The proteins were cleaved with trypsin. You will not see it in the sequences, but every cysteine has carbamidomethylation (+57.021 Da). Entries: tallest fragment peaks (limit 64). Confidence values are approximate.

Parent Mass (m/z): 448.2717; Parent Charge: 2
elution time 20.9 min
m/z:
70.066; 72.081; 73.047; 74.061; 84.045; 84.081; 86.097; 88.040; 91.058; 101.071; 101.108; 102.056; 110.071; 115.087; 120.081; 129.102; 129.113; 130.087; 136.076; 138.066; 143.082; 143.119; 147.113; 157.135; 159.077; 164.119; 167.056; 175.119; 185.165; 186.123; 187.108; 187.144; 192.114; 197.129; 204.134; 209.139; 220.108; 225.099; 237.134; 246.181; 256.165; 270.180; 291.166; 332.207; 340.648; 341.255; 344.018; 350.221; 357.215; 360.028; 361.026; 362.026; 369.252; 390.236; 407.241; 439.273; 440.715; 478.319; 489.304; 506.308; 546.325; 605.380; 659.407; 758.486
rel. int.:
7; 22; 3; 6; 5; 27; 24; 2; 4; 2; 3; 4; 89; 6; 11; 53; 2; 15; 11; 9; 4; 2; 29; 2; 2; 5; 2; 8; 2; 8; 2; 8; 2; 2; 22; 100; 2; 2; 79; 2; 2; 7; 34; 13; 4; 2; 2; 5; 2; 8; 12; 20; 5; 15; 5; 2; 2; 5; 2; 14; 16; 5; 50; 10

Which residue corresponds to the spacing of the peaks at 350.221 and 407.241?
The match is glycine (G): gap 57.020, residue mass 57.021.

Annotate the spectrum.
147.113 (y1), 204.134 (y2), 291.166 (y3), 390.236 (y4), 489.304 (y5), 546.325 (y6), 659.407 (y7), 758.486 (y8), 237.134 (b2), 350.221 (b3), 407.241 (b4), 506.308 (b5), 605.380 (b6), 129.102 (y1-H2O), 130.087 (y1-NH3), 186.123 (y2-H2O), 187.108 (y2-NH3), 332.207 (b3-H2O), 209.139 (a2), 439.273 (p-H2O(2+)), 256.165 (int. GVV), 270.180 (int. VIG), 369.252 (int. VIGV), 72.081 (Imm-V), 84.081 (Imm-K-NH3), 86.097 (Imm-L/I), 101.108 (Imm-K), 110.071 (Imm-H)

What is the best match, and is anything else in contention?
HVIGVVSGK (99%)

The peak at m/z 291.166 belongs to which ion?
At m/z 291.166: y3, corresponding to the last 3 residues (SGK), charge 1+.

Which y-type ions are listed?
y1, y2, y3, y4, y5, y6, y7 and y8.

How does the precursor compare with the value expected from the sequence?
A theoretical m/z of 448.2716 puts the error at +0.2 ppm.